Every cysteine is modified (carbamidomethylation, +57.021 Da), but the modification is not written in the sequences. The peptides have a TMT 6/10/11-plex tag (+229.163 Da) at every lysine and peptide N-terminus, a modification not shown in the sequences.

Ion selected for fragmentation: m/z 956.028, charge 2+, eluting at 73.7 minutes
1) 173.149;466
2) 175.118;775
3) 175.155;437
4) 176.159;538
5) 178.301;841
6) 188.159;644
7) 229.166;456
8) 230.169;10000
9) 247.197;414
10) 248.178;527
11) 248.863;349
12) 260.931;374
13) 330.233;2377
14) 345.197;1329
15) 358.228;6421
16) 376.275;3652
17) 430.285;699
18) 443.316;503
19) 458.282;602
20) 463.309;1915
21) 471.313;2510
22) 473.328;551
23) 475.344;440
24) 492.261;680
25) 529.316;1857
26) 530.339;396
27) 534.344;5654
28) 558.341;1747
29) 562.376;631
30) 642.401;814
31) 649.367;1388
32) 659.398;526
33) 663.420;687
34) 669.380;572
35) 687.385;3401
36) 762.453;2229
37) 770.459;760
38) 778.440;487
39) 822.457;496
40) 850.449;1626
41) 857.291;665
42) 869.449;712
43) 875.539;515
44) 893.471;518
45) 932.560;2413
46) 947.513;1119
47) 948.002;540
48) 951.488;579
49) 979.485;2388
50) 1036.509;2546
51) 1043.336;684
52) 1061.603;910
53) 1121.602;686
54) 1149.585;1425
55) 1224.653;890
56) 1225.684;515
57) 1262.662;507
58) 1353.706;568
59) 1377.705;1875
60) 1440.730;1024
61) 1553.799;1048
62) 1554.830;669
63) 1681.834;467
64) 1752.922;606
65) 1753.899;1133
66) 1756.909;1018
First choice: QLSEYEGILDASK (confidence 0.99)
Modified residues: only the fixed ones; Calculated mass: 1910.0403 Da; Explained intensity: 71%; Backbone bonds with an ion: 12 of 12; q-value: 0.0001; Residues whose order the peaks leave open: none
Explained peaks: 230.169 cleaved tag, 330.233 a1, 358.228 b1, 376.275 y1, 443.316 a2, 463.309 y2, 471.313 b2, 534.344 y3, 558.341 b3, 649.367 y4, 669.380 b4-H2O, 687.385 b4, 762.453 y5, 822.457 a5, 850.449 b5, 875.539 y6, 932.560 y7, 947.513 precursor-NH3++, 979.485 b6, 1036.509 b7, 1061.603 y8, 1121.602 a8, 1149.585 b8, 1224.653 y9, 1262.662 b9, 1353.706 y10, 1377.705 b10, 1440.730 y11

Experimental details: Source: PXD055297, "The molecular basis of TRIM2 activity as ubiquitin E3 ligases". The study covers Homo sapiens and Mus musculus. Sample details: method: TMT isobaric labelling, high pH reversed-phase fractionation, nanoLC-MS/MS DDA; fraction: fraction 11. Digestion was done with trypsin. Fragmentation used: HCD.